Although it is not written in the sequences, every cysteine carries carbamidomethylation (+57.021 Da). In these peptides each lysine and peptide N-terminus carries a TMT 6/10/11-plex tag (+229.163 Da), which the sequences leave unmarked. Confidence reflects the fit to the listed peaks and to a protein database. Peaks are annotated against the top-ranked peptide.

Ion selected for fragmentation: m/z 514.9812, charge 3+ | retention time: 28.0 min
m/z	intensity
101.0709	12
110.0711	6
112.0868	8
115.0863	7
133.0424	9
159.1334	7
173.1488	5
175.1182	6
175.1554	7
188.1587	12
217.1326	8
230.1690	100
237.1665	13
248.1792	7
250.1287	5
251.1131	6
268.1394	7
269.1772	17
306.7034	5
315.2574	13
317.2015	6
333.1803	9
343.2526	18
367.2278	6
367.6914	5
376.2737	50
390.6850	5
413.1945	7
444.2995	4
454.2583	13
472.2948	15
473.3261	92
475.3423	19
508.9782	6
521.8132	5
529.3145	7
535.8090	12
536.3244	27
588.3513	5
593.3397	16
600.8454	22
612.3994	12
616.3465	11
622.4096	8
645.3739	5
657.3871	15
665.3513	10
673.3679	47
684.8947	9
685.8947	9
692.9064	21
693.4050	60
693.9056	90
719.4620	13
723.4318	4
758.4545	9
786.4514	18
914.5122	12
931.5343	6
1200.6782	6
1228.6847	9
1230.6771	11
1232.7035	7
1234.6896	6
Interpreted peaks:
230.1690,tag ion
473.3261,y2
376.2737,y1
673.3679,b5
536.3244,y8^2+
600.8454,y9^2+
343.2526,b1
786.4514,b6
472.2948,b2
237.1665,y2^2+
315.2574,a1
535.8090,b8^2+
612.3994,y3-17
101.0709,immonium Q
914.5122,b7
616.3465,b4
758.4545,a6
112.0868,immonium R-17
529.3145,b3
1200.6782,y9
508.9782,parent-18^3+
588.3513,a4
645.3739,a5
306.7034,y3-17^2+
444.2995,a2
Proposed peptide: LEGSGLQRPK (secure)
Modifications: only the fixed ones | Formula: C62[13C]8H121N17[15N]2O19 | Error: -5.0 ppm | Matched intensity: 52%

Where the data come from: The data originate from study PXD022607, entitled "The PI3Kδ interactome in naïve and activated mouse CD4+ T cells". Sampled organism(s): Mus musculus. The sample: material: CD4+ T cell blasts; extract: streptavidin affinity purification; mixed: p110δ-AviTag vs control pull-down, unstimulated vs TCR-stimulated. Digestion protease: trypsin. Spectra from Q Exactive Plus, fragmentation method HCD.